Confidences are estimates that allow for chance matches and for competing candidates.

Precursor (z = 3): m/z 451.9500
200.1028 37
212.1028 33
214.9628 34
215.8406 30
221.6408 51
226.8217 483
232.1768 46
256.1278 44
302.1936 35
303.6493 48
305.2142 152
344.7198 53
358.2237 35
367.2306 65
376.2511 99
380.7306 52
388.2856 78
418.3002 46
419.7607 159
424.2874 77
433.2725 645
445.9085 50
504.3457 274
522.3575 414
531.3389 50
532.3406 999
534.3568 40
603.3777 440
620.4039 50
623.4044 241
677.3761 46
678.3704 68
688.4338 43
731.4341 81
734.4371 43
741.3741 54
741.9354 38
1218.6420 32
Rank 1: (tmtpro)-AGVAQTAK(tmtpro) (prob. 99%)
Chemical formula: C47[13C]14H106N12[15N]4O17 | Calculated monoisotopic mass: 1352.8273 Da | Intensity explained: 66% | Bond coverage: 6 of 7 | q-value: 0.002
Marked peaks: 522.36 y(2)+, 623.40 y(3)+, 376.25 b(1)+, 433.27 b(2)+, 532.34 b(3)+, 603.38 b(4)+, 731.43 b(5)+, 734.44 y(4)-NH3+, 367.23 y(4)-H2O++, 504.35 a(3)+, 200.10 int. AQ, 305.21 cleaved tag

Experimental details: Peptides were generated by digestion with trypsin. The peptides were measured on Orbitrap Fusion Lumos.